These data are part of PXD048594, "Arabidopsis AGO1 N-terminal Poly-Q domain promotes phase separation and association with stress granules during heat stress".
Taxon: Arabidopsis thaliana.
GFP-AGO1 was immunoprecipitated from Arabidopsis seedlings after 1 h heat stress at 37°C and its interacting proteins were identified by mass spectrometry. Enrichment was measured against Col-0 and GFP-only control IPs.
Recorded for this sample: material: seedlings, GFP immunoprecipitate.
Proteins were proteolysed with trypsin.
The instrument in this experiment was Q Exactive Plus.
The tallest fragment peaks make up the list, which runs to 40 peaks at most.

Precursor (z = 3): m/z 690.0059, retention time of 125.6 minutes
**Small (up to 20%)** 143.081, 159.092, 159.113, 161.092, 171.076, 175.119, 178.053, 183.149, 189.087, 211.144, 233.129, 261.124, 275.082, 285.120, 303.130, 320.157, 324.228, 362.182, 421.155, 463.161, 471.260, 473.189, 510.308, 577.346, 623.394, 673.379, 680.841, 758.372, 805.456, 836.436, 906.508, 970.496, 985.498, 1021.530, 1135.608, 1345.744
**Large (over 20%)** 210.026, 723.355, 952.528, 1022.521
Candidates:
1. STNC[Carbamidomethyl]PYPIIWIPHENAR (confidence 99%)
Elemental formula: C93H138N26O26S
Precursor mass error: -1.8 ppm
Explained intensity: 47%
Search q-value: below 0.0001
Precursor neutral mass: 2066.996 Da
Assigned peaks:
imm. W	159.09
a2	161.09
b2-18	171.08
y1	175.12
b2	189.09
b3-18	285.12
b3	303.13
int PII	324.23
y6^2+	362.18
int C[Carbamidomethyl]PY	421.16
b4	463.16
int PYPI	471.26
int PIIW	510.31
int PIIWI	623.39
y11^2+	673.38
y6	723.36
y7	836.44
y8	1022.52
y9	1135.61
y11	1345.74